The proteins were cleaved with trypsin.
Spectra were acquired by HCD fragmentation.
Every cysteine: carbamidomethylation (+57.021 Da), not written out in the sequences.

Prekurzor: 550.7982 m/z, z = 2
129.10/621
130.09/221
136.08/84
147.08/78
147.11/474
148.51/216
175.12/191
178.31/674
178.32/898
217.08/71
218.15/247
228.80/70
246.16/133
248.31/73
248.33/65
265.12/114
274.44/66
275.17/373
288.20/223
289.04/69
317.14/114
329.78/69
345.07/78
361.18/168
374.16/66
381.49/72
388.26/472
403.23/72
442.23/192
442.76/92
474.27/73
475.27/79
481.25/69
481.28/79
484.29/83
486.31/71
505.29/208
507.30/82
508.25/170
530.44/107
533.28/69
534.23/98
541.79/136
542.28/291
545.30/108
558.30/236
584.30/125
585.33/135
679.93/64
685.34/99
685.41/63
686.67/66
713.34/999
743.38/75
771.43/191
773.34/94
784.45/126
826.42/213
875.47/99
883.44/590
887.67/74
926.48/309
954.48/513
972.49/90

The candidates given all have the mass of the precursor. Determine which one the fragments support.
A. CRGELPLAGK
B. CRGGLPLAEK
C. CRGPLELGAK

C. Matches among the b and y ions: 9 for A, 5 for B and 13 for C.

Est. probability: 0.99
Labelled peaks:
147.11 → y1
218.15 → y2
275.17 → y3
388.26 → y4
784.45 → y8
317.14 → b2
374.16 → b3
584.30 → b5
713.34 → b6
826.42 → b7
883.44 → b8
442.23 → b8^2
954.48 → b9
129.10 → y1-H2O
130.09 → y1-NH3
685.34 → a6
926.48 → a9
541.79 → p-H2O^2
542.28 → p-NH3^2